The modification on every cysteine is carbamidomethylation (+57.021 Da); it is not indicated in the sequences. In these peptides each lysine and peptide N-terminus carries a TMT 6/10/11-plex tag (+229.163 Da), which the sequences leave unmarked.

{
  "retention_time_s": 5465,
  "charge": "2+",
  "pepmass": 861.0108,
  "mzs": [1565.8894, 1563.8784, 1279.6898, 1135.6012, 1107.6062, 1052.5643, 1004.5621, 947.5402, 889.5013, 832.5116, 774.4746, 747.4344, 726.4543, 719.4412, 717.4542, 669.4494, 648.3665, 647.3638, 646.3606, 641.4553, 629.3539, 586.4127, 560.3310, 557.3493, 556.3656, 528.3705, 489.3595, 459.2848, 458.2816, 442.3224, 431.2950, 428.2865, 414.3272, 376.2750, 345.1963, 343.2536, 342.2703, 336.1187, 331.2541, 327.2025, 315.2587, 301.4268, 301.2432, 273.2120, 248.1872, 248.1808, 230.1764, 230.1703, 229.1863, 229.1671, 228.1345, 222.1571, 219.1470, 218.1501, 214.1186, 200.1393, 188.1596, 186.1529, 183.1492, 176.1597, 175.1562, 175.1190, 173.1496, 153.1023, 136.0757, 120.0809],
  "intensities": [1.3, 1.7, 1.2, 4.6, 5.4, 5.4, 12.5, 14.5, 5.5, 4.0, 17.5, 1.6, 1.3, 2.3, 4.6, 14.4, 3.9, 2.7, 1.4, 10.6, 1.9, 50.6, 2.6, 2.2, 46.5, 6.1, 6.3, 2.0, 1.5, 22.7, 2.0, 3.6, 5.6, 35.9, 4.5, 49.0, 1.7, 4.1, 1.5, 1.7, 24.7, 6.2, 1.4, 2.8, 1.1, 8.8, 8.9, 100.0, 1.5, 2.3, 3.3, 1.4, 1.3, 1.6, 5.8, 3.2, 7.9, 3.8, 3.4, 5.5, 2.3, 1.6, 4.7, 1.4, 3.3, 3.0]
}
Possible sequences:
1. LVNIYDGMPLK [secure, 99%]
Elemental formula: C74[13C]8H135N15[15N]2O20S; Mass error: +4.1 ppm; Explained intensity: 81%; Cleavages seen: 10 of 10; Protein's organism: Mus musculus; Observed mass: 1720.007 Da; Residues whose order the peaks leave open: none
Peaks accounted for: 376.2750 y1; 489.3595 y2; 586.4127 y3; 717.4542 y4; 774.4746 y5; 889.5013 y6; 1052.5643 y7; 1279.6898 y9; 343.2536 b1; 442.3224 b2; 556.3656 b3; 669.4494 b4; 832.5116 b5; 947.5402 b6; 1004.5621 b7; 1135.6012 b8; 315.2587 a1; 414.3272 a2; 528.3705 a3; 641.4553 a4; 1107.6062 a8; 200.1393 int(NI-CO); 214.1186 int(VN); 228.1345 int(NI); 327.2025 int(VNI); 336.1187 int(YDG); 136.0757 imm. Y; 230.1703 whole tag

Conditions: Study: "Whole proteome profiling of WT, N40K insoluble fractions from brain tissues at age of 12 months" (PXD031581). The sample was sourced from Mus musculus. Digest: trypsin. Which instrument and fragmentation? Q Exactive HF and HCD.